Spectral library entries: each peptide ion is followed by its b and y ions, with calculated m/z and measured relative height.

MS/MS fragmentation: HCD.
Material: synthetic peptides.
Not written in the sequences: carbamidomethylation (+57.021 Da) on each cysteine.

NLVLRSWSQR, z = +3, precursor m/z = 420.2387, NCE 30
MZ: 175.119, ab: 13, annotation: y(1)
MZ: 195.608, ab: 1, annotation: y(3) 2+
MZ: 228.134, ab: 6, annotation: b(2)
MZ: 303.178, ab: 1, annotation: y(2)
MZ: 390.210, ab: 14, annotation: y(3)
MZ: 410.215, ab: 7, annotation: y(6) 2+
MZ: 466.757, ab: 62, annotation: y(7) 2+
MZ: 516.291, ab: 100, annotation: y(8) 2+
MZ: 572.833, ab: 14, annotation: y(9) 2+
MZ: 576.289, ab: 4, annotation: y(4)
MZ: 663.321, ab: 6, annotation: y(5)

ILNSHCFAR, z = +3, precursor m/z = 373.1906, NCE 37
MZ: 175.119, ab: 100, annotation: y(1)
MZ: 246.156, ab: 6, annotation: y(2)
MZ: 345.661, ab: 9, annotation: y(5) 2+
MZ: 389.177, ab: 2, annotation: y(6) 2+
MZ: 393.224, ab: 9, annotation: y(3)
MZ: 553.255, ab: 33, annotation: y(4)
MZ: 690.314, ab: 9, annotation: y(5)
MZ: 777.346, ab: 8, annotation: y(6)
MZ: 891.389, ab: 5, annotation: y(7)

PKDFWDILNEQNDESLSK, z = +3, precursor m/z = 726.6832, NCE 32
MZ: 147.113, ab: 22, annotation: y(1)
MZ: 226.155, ab: 15, annotation: b(2)
MZ: 234.145, ab: 41, annotation: y(2)
MZ: 341.182, ab: 5, annotation: b(3)
MZ: 347.229, ab: 13, annotation: y(3)
MZ: 395.182, ab: 19, annotation: b(6) 2+
MZ: 434.261, ab: 27, annotation: y(4)
MZ: 451.724, ab: 25, annotation: b(7) 2+
MZ: 488.250, ab: 10, annotation: b(4)
MZ: 563.304, ab: 23, annotation: y(5)
MZ: 565.287, ab: 4, annotation: b(9) 2+
MZ: 582.262, ab: 3, annotation: y(10) 2+
MZ: 629.809, ab: 12, annotation: b(10) 2+
MZ: 638.804, ab: 5, annotation: y(11) 2+
MZ: 674.330, ab: 21, annotation: b(5)
MZ: 678.330, ab: 36, annotation: y(6)
MZ: 693.838, ab: 3, annotation: b(11) 2+
MZ: 789.357, ab: 61, annotation: b(6)
MZ: 792.373, ab: 68, annotation: y(7)
MZ: 902.441, ab: 100, annotation: b(7)
MZ: 920.432, ab: 36, annotation: y(8)
MZ: 1015.525, ab: 28, annotation: b(8)
MZ: 1049.475, ab: 34, annotation: y(9)
MZ: 1163.517, ab: 47, annotation: y(10)
MZ: 1258.610, ab: 4, annotation: b(10)
MZ: 1276.602, ab: 6, annotation: y(11)

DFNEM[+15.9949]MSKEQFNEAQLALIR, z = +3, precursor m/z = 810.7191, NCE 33
MZ: 175.119, ab: 49, annotation: y(1)
MZ: 263.103, ab: 31, annotation: b(2)
MZ: 288.203, ab: 25, annotation: y(2)
MZ: 377.146, ab: 20, annotation: b(3)
MZ: 401.287, ab: 33, annotation: y(3)
MZ: 472.324, ab: 75, annotation: y(4)
MZ: 500.199, ab: 3, annotation: b(8) 2+
MZ: 506.188, ab: 19, annotation: b(4)
MZ: 564.720, ab: 4, annotation: b(9) 2+
MZ: 585.408, ab: 77, annotation: y(5)
MZ: 628.750, ab: 3, annotation: b(10) 2+
MZ: 653.224, ab: 11, annotation: b(5)
MZ: 702.284, ab: 5, annotation: b(11) 2+
MZ: 713.467, ab: 83, annotation: y(6)
MZ: 780.431, ab: 9, annotation: y(13) 2+
MZ: 784.264, ab: 5, annotation: b(6)
MZ: 784.504, ab: 100, annotation: y(7)
MZ: 871.296, ab: 5, annotation: b(7)
MZ: 889.467, ab: 12, annotation: y(15) 2+
MZ: 913.547, ab: 45, annotation: y(8)
MZ: 962.985, ab: 8, annotation: y(16) 2+
MZ: 1027.589, ab: 59, annotation: y(9)
MZ: 1084.527, ab: 4, annotation: y(18) 2+
MZ: 1128.434, ab: 7, annotation: b(9)
MZ: 1174.658, ab: 29, annotation: y(10)
MZ: 1256.492, ab: 7, annotation: b(10)
MZ: 1302.716, ab: 8, annotation: y(11)
MZ: 1431.759, ab: 6, annotation: y(12)

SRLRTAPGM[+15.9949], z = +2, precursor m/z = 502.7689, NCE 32
MZ: 166.053, ab: 82, annotation: y(1)
MZ: 223.075, ab: 18, annotation: y(2)
MZ: 244.140, ab: 14, annotation: b(2)
MZ: 320.127, ab: 100, annotation: y(3)
MZ: 343.209, ab: 17, annotation: b(6) 2+
MZ: 391.165, ab: 16, annotation: y(4)
MZ: 391.735, ab: 9, annotation: b(7) 2+
MZ: 420.246, ab: 20, annotation: b(8) 2+
MZ: 761.397, ab: 24, annotation: y(7)
MZ: 839.485, ab: 14, annotation: b(8)

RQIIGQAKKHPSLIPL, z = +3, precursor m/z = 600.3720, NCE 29
MZ: 132.102, ab: 2, annotation: y(1)
MZ: 229.155, ab: 100, annotation: y(2)
MZ: 256.171, ab: 1, annotation: b(4) 2+
MZ: 342.239, ab: 2, annotation: y(3)
MZ: 398.251, ab: 1, annotation: b(3)
MZ: 511.335, ab: 2, annotation: b(4)
MZ: 512.325, ab: 2, annotation: b(9) 2+
MZ: 568.357, ab: 1, annotation: b(5)
MZ: 580.854, ab: 3, annotation: b(10) 2+
MZ: 629.381, ab: 1, annotation: b(11) 2+
MZ: 639.408, ab: 1, annotation: y(6)
MZ: 672.897, ab: 1, annotation: b(12) 2+
MZ: 696.415, ab: 1, annotation: b(6)
MZ: 729.439, ab: 12, annotation: b(13) 2+
MZ: 767.452, ab: 1, annotation: b(7)
MZ: 785.981, ab: 87, annotation: b(14) 2+
MZ: 895.547, ab: 2, annotation: b(8)
MZ: 1023.642, ab: 1, annotation: b(9)
MZ: 1160.701, ab: 1, annotation: b(10)